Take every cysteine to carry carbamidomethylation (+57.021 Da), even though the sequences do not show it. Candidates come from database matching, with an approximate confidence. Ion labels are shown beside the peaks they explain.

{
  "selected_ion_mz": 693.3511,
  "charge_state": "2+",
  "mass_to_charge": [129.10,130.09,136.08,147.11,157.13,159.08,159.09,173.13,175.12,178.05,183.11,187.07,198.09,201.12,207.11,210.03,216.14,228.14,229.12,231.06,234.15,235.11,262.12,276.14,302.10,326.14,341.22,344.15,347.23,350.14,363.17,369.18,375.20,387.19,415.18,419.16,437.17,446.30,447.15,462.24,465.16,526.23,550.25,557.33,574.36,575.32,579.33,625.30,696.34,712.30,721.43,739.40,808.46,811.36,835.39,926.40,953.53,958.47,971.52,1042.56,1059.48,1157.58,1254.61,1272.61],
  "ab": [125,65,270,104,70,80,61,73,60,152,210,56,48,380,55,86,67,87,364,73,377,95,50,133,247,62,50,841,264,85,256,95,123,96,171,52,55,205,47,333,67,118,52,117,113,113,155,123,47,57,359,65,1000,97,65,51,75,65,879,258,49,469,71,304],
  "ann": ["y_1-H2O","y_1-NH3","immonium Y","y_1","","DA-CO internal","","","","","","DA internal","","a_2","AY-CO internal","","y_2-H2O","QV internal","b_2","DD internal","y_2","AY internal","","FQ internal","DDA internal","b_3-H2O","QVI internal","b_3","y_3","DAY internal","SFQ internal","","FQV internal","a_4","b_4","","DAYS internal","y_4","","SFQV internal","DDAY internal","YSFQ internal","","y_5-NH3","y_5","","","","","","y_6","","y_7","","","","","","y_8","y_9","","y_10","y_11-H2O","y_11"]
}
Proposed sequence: LDDAYSFQVISK (0.99)
Formula: C63H96N14O21; Mass error: +0.1 ppm; Protein match: HEAT repeat-containing protein 1 (Heatr1, G3X9B1); Residues: 1337-1348; Protein's organism: Mus musculus; Precursor neutral mass: 1384.688 Da; Residues whose order the peaks leave open: none

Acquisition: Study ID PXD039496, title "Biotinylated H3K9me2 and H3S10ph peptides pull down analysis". organism=Mus musculus. Sample details: strain: EGFP-SSC cell line; material: spermatogonial stem cell lysate; time: 48 h differentiation co-culture; extract: biotin-streptavidin peptide pull-down, on-bead digest. Proteins were proteolysed with trypsin. The instrument in this experiment was Orbitrap Fusion Lumos. Fragment peaks have been charge-reduced to 1+ wherever their charge could be determined.